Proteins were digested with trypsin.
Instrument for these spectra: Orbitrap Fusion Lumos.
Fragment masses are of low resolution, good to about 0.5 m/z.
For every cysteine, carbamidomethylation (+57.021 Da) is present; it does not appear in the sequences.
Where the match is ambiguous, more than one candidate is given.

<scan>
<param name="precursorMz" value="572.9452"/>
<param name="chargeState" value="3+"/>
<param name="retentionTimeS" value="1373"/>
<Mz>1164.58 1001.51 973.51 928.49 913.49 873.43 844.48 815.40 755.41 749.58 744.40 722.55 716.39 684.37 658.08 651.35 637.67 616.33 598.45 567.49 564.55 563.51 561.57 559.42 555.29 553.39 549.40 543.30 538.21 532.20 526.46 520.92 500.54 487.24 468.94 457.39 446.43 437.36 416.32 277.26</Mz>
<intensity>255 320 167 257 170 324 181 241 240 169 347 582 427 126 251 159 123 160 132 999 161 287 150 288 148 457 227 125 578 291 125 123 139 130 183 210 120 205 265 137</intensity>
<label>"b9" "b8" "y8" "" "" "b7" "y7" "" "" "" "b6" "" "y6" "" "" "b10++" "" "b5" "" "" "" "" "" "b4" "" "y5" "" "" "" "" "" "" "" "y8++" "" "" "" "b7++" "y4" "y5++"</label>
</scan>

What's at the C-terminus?
R, that is, arginine.

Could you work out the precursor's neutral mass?
By the relation M = (m/z − 1.00728) × 3, M is 1715.814 Da.

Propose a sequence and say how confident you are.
{"RCLEGQEQYHAGLR": "99%"}

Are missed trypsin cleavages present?
No cut occurred after R1, so the count is 1.

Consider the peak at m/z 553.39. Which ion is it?
The signal at m/z 553.39 is annotated y5: the last 5 residues (HAGLR), charge 1+.

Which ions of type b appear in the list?
b4, b5, b6, b7, b8, b9 and b10.